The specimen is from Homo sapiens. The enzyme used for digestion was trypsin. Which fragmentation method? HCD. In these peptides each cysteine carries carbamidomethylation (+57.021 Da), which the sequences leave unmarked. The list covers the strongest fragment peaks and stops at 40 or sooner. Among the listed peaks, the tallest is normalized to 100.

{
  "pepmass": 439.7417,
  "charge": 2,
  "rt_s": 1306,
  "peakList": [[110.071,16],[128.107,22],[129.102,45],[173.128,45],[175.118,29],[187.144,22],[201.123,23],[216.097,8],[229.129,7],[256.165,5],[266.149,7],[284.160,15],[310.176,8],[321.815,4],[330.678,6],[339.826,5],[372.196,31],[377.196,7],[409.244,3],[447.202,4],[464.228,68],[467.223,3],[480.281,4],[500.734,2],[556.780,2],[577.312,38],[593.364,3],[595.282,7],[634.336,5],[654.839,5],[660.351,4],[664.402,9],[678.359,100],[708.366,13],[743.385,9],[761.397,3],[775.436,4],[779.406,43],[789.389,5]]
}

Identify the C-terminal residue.
The residue is arginine (R).

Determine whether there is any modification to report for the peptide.
No.

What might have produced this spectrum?
* VTTISMAR, probability 0.99

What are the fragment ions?
* 173.128 = a(2)
* 175.118 = y(1)
* 201.123 = b(2)
* 229.129 = y(2)-NH3
* 284.160 = b(3)-H2O
* 330.678 = y(6)-H2O++
* 377.196 = y(3)
* 447.202 = y(4)-NH3
* 464.228 = y(4)
* 577.312 = y(5)
* 660.351 = y(6)-H2O
* 678.359 = y(6)
* 761.397 = y(7)-H2O
* 779.406 = y(7)

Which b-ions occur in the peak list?
b2.